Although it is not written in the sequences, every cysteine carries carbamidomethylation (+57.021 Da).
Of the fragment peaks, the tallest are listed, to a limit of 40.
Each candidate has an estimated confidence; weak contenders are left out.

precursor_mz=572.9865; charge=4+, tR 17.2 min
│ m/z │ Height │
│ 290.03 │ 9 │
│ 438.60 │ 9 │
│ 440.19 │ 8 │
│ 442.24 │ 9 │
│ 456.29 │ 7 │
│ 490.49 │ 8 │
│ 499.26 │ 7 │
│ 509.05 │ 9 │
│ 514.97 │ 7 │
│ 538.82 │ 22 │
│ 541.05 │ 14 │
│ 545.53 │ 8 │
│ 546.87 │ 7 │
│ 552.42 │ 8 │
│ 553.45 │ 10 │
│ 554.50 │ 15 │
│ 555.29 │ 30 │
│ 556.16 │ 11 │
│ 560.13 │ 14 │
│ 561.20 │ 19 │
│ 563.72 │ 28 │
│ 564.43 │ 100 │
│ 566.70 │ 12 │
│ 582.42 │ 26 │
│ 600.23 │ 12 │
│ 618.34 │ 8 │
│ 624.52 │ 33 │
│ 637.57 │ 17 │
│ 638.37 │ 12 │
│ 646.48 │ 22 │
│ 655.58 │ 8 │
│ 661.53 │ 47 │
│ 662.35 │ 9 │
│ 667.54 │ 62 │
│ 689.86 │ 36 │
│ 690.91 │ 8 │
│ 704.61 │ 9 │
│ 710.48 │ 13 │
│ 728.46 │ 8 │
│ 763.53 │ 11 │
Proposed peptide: EECGKCFSQSSNFQCHQR (0.99)
Molecular formula: C91H137N31O33S3; Share of listed intensity explained: 30%; Measured neutral mass: 2287.917 Da; Termini: one end was not made by the enzyme; Order not shown by the fragments: E1-C3, G4-C6, S11-F13, H16-R18
Annotated peaks:
440.19 y3
600.23 y4
728.46 y5
538.82 y8^2+
582.42 y9^2+
646.48 y10^2+
689.86 y11^2+
763.53 y12^2+
624.52 y15^3+
456.29 b7^2+
563.72 b9^2+

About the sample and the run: Run on Orbitrap Fusion ETD, fragmented with CID. Fragment masses are of low resolution, good to about 0.5 m/z. Sample: chemically synthesised peptides.